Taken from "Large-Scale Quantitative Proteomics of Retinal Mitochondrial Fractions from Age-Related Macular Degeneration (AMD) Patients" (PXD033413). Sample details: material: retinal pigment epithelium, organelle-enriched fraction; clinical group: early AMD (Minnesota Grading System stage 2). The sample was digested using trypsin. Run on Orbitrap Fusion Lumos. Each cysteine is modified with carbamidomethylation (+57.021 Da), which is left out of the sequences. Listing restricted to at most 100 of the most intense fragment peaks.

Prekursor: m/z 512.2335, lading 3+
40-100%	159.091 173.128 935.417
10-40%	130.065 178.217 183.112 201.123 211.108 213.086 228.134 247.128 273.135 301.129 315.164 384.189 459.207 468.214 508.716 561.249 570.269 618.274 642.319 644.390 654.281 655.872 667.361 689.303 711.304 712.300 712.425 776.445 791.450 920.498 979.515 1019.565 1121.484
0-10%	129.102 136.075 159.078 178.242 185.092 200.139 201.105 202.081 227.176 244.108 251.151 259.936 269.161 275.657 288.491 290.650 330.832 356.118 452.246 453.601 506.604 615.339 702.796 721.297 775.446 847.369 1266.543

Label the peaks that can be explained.
ion	m/z
y(2)	247.128
y(3)	384.189
y(4)	570.269
y(7)	935.417
y(7)²⁺	468.214
y(9)	1121.484
y(9)²⁺	561.249
y(10)²⁺	654.281
y(11)²⁺	711.304
b(2)	228.134
y(7)-H2O²⁺	459.207
y(11)-NH3²⁺	702.796
b(2)-NH3	211.108
a(2)	200.139
Imm-W	159.091

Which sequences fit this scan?
LNWGEPMHWHLD
P(correct): 0.99

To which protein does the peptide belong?
NADH dehydrogenase [ubiquinone] 1 beta subcomplex subunit 8, mitochondrial (NDUFB8, O95169), residues 99 to 110.